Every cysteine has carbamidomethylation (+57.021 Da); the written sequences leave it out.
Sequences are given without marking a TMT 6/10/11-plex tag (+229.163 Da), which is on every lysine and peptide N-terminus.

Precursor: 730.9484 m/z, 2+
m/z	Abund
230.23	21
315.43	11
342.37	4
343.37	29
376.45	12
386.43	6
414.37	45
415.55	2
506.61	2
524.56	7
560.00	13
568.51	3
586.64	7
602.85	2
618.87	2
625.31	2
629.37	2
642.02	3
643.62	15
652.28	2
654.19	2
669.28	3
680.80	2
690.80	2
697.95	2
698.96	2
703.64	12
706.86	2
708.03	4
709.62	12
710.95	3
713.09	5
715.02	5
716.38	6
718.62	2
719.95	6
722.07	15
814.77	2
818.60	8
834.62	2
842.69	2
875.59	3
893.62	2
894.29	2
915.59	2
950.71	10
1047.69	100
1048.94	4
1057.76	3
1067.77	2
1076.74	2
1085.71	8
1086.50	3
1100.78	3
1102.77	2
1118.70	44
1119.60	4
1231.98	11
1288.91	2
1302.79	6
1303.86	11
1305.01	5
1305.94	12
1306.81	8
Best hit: IAPGYSGPLK (confidence 0.99)
Modifications: only the fixed ones
Formula: C63[13C]8H115N13[15N]2O17
Theoretical neutral mass: 1459.8804 Da
Intensity explained: 67%
Cleavages seen: 7 of 9
Order not fixed by the main ion series: Y5-S6, P8-L9
Peak labels: 376.45 y1, 586.64 y3, 643.62 y4, 893.62 y6, 950.71 y7, 1047.69 y8, 524.56 y8^2+, 1118.70 y9, 560.00 y9^2+, 343.37 b1, 414.37 b2, 818.60 b6, 1085.71 b9, 1100.78 y9-18, 1067.77 b9-18, 315.43 a1, 386.43 a2, 703.64 a5, 1057.76 a9, 722.07 parent-18^2+, 415.55 b2 M+1, 1119.60 y9 M+1

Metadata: The sample is from Mus musculus. Recorded for this sample: strain: Diversity Outbred; material: heart; mixed in run: 10 mice of ages 6, 12 and 18 months, both sexes. The proteins underwent trypsin digestion. Data were collected with CID fragmentation on Orbitrap Fusion. Low-resolution MS/MS; allow 0.5 m/z on fragment masses.